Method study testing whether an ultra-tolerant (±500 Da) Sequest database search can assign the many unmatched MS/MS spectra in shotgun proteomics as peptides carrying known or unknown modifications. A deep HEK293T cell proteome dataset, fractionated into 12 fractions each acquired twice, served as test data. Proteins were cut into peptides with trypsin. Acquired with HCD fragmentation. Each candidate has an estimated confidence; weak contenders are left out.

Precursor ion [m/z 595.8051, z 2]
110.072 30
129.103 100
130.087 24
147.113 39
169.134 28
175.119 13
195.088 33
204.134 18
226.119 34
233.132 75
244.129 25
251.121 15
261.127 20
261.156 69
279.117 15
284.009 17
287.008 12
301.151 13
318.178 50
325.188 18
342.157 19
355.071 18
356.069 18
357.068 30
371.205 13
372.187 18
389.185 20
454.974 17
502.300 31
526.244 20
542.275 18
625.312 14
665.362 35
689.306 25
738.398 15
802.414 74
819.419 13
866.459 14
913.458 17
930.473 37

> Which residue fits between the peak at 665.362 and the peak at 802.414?
That is a gap of 137.052, so it matches histidine (H) (residue mass 137.059).

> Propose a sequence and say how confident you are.
M(ox)LQHYLQNK 99%

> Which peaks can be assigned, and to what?
110.072 -> immonium H; 129.103 -> y1-H2O; 130.087 -> y1-NH3; 147.113 -> y1; 233.132 -> a2; 244.129 -> y2-NH3; 261.127 -> b2; 261.156 -> y2; 325.188 -> b3-CH4SO; 371.205 -> y3-H2O; 372.187 -> y3-NH3; 389.185 -> b3; 502.300 -> y4; 526.244 -> b4; 542.275 -> internal LQHY; 625.312 -> b5-CH4SO; 665.362 -> y5; 689.306 -> b5; 738.398 -> b6-CH4SO; 802.414 -> y6; 913.458 -> y7-NH3; 930.473 -> y7

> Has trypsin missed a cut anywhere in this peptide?
No, none.

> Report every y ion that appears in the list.
y1, y2, y4, y5, y6 and y7.